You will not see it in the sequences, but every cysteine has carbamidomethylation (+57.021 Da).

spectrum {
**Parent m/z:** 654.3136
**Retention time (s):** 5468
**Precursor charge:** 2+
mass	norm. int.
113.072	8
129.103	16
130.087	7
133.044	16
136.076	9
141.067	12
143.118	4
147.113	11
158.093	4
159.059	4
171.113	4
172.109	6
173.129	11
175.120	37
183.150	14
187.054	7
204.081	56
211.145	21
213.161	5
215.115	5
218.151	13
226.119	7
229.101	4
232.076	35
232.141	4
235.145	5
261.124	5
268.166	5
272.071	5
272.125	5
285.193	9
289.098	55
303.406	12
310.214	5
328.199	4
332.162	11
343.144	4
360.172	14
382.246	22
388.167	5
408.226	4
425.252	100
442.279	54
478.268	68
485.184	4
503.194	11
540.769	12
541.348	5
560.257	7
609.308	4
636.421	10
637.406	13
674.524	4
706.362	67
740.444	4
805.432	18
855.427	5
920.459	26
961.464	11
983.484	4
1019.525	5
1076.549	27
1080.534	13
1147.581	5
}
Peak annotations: y1 = 147.113, y2 = 218.151, y4 = 478.268, y5 = 609.308, y6 = 706.362, y7 = 805.432, y8 = 920.459, y9 = 1019.525, y10 = 1076.549, y11 = 1147.581, b2 = 232.076, b3 = 289.098, b4 = 388.167, b5 = 503.194, y1-18 = 129.103, y1-17 = 130.087, b5-18 = 485.184, a1 = 133.044, a2 = 204.081, a4 = 360.172, PM internal = 229.101, PY internal = 261.124, GVD internal = 272.125, PYA internal = 332.162, PMPYA internal = 560.257, imm(Y) = 136.076
Call: CAGVDVPMPYAK
P(correct): 0.99
Monoisotopic mass: 1306.6050 Da; Precursor error: +5.9 ppm; From protein: Pyruvate dehydrogenase E1 component subunit beta, mitochondrial (Pdhb, Q7K5K3); Protein positions: 321-332; Observed mass: 1306.613 Da

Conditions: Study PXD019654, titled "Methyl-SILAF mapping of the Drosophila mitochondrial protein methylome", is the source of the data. The sample was prepared from Drosophila melanogaster. Proteolytic enzyme: trypsin. Fragmentation = HCD.